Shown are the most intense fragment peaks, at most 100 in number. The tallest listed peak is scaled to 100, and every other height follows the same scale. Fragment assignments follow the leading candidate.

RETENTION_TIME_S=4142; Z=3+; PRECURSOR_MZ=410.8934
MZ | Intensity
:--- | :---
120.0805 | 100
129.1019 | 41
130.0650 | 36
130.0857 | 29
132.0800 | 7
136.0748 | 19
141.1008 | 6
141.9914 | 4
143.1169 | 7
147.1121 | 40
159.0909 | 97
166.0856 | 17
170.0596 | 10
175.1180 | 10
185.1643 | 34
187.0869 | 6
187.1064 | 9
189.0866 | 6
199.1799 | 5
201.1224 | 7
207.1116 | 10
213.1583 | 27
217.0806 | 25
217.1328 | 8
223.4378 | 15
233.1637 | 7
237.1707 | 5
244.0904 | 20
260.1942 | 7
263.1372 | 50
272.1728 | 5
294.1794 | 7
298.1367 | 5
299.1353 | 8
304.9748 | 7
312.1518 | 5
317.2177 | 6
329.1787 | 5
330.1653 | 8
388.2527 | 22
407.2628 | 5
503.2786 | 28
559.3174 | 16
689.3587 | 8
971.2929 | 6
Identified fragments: 147.1121 y1 +K; 260.1942 y2 +I; 317.2177 y3 +G; 388.2527 y4 +A; 503.2786 y5 +D; 689.3587 y6 +W; 213.1583 b2 +LV; 129.1019 y1-H2O; 130.0857 y1-NH3; 185.1643 a2; 244.0904 internal DAG; 312.1518 internal SEL-H2O; 330.1653 internal SEL; 159.0909 imm. W
Ranking:
  LVSELWDAGIK (99%)
Molecular formula: C57H91N13O17
Matched intensity: 46%
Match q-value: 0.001
Organism: Mus musculus
Residues the ladder does not order: L1-V2, S3-L5

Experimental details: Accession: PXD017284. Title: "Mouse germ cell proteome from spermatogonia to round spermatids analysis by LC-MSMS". The sample derives from Mus musculus. Conditions of this sample: material: male germ cells; fraction: fraction 3. Enzyme used for proteolysis: trypsin. Acquisition details: instrument Q Exactive HF, fragmentation HCD.